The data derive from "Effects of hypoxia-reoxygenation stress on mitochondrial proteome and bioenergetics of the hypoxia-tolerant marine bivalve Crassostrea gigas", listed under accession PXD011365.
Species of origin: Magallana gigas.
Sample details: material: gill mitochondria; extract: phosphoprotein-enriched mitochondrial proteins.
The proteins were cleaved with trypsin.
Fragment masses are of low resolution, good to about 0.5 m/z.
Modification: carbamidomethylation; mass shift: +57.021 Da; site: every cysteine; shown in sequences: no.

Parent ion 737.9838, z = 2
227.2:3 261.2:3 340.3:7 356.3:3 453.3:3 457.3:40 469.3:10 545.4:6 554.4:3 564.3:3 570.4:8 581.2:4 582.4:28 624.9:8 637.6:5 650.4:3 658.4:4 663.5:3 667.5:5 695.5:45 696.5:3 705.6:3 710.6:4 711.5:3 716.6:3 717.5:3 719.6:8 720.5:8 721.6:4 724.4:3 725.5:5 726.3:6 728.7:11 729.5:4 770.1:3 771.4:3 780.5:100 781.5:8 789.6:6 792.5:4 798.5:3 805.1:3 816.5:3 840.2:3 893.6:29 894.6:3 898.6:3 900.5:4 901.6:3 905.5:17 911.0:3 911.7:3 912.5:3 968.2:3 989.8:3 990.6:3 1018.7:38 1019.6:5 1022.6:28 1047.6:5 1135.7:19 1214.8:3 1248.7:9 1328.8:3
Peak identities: 261.2 is y2, 457.3 is y4, 570.4 is y5, 780.5 is y7, 893.6 is y8, 1022.6 is y9, 1135.7 is y10, 1248.7 is y11, 624.9 is y11 2+, 227.2 is b2, 340.3 is b3, 453.3 is b4, 582.4 is b5, 695.5 is b6, 792.5 is b7, 905.5 is b8, 1018.7 is b9, 1214.8 is b11, 1328.8 is b12, 564.3 is b5-H2O, 554.4 is a5, 667.5 is a6, 696.5 is b6 13C, 781.5 is y7 13C, 894.6 is y8 13C, 1019.6 is b9 13C
Matches:
#1 ILIIELPILPVNK - 99%
PTMs: none
Chemical formula: C72H127N15O17
Calculated monoisotopic mass: 1473.9534 Da
Error: -0.3 ppm
Matched intensity: 73%
Backbone bonds with an ion: 10 of 12